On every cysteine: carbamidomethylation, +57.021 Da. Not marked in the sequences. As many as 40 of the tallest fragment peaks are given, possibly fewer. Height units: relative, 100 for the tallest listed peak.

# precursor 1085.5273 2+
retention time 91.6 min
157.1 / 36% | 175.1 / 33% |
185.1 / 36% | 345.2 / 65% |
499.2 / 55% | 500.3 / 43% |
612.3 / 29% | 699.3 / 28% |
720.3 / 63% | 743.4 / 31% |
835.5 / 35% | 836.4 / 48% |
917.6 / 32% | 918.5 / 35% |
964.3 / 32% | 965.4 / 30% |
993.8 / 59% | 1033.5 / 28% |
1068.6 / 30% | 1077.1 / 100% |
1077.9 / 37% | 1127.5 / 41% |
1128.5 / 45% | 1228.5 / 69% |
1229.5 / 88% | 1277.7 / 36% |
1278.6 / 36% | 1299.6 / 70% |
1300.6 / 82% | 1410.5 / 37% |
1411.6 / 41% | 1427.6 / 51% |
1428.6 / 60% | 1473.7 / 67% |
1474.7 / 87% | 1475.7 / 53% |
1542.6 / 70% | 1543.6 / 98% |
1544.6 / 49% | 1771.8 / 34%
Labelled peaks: 175.1 [y1 +R], 345.2 [y3 +GL], 720.3 [y6 +FVE], 835.5 [y7 +D], 964.3 [y8 +E], 1127.5 [y9 +Y], 1228.5 [y10 +T], 1299.6 [y11 +A], 1427.6 [y12 +Q], 1542.6 [y13 +D], 836.4 [y14^2 +K], 185.1 [b2 +AI], 743.4 [b7], 157.1 [a2 or y1-H2O]
Sequences that fit:
1) AISNNKDQATYEDFVEGLR 99%
Formula: C93H144N26O34
Calculated monoisotopic mass: 2169.0338 Da
Matched intensity: 34%
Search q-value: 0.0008
Source protein: Myosin light chain 1/3, skeletal muscle isoform (MYL1, P05976)
Position in protein: 119-137
Species: Homo sapiens
Neutral mass: 2169.040 Da
Termini: one end was not made by the enzyme

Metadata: In terms of species, the sample is from Homo sapiens. Sample conditions: material: skeletal muscle biopsy; clinical group: healthy (no neuromuscular disorder); extract: whole tissue protein lysate, tryptic digest. Proteins were subjected to digestion with trypsin. For these measurements the instrument was Orbitrap Fusion Lumos and fragmentation was done by HCD. Fragment tolerance: 0.5 m/z.